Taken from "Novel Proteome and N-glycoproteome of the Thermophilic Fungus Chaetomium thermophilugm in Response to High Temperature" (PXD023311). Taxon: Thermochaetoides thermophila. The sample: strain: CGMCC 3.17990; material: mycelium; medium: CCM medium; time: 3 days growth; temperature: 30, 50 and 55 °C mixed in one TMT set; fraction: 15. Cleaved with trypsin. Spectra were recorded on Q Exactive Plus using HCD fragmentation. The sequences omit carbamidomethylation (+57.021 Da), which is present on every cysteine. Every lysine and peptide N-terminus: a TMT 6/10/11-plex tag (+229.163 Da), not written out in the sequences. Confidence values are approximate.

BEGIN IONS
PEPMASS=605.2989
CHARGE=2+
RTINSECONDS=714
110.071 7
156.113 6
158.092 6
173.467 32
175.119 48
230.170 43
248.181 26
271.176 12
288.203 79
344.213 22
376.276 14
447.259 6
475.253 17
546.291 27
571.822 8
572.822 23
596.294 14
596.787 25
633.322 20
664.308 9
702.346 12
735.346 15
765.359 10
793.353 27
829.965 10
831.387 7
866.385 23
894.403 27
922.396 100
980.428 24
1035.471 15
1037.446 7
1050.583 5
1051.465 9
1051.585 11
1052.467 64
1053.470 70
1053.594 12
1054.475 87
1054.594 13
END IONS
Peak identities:
  175.119 y1
  288.203 y2
  664.308 y5
  735.346 y6
  866.385 y7
  344.213 b1
  475.253 b2
  546.291 b3
  633.322 b4
  793.353 b5
  922.396 b6
  1035.471 b7
  158.092 y1-NH3
  271.176 y2-NH3
  447.259 a2
  765.359 a5
  894.403 a6
  596.294 p-H2O^2
  596.787 p-NH3^2
  230.170 intact tag
ID: NMASCEIR [99%]
Mods: only the fixed ones; Chemical formula: C45[13C]4H85N14[15N]O16S2; Theoretical neutral mass: 1208.5845 Da; Precursor error: -1.0 ppm; Organism: Chaetomium thermophilum; Measured neutral mass: 1208.583 Da; Order not shown by the fragments: none